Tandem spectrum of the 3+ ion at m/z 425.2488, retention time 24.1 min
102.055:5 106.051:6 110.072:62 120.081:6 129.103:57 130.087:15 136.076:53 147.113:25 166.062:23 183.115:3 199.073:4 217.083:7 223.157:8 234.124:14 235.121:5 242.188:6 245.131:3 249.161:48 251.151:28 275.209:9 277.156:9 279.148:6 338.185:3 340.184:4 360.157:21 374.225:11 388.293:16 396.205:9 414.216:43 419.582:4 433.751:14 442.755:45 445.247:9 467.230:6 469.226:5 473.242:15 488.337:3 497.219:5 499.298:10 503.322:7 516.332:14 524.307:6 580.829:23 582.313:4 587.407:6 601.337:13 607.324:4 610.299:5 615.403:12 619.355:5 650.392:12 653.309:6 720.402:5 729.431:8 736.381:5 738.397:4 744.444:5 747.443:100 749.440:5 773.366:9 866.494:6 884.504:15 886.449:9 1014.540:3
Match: IYIHPFDLKK (prob. 0.99)
Modifications: none
Formula: C63H96N14O14
Error: +1.2 ppm
Bonds covered: 9 of 9
Protein match: Glyoxylase, beta-lactamase superfamily II (SAMN02745219_03428, A0A1M6MG75)
Neutral mass: 1272.725 Da
Matched peaks:
147.113 → y1
275.209 → y2
388.293 → y3
503.322 → y4
650.392 → y5
747.443 → y6
374.225 → y6++
884.504 → y7
442.755 → y7++
499.298 → y8++
580.829 → y9++
277.156 → b2
886.449 → b7
129.103 → y1-H2O
130.087 → y1-NH3
729.431 → y6-H2O
866.494 → y7-H2O
433.751 → y7-H2O++
249.161 → a2
223.157 → internal-IH-CO
235.121 → internal-HP
242.188 → internal-LK
245.131 → internal-PF
251.151 → internal-IH
360.157 → internal-PFD
414.216 → internal-YIH
473.242 → internal-PFDL
497.219 → internal-HPFD
601.337 → internal-PFDLK
110.072 → imm H
120.081 → imm F
136.076 → imm Y

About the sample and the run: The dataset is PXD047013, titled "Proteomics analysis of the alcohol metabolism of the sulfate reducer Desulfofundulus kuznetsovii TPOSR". The sample was obtained from Desulfofundulus sp. TPOSR. Experimental condition: strain: TPOSR (DSM 110707); genome: GCF_011393055.1; material: cells; treatment: lactate (20 mM) as electron donor; time: mid-exponential phase. The protein sample was treated with trypsin for digestion. Instrument and fragmentation method: Orbitrap Exploris 480, HCD.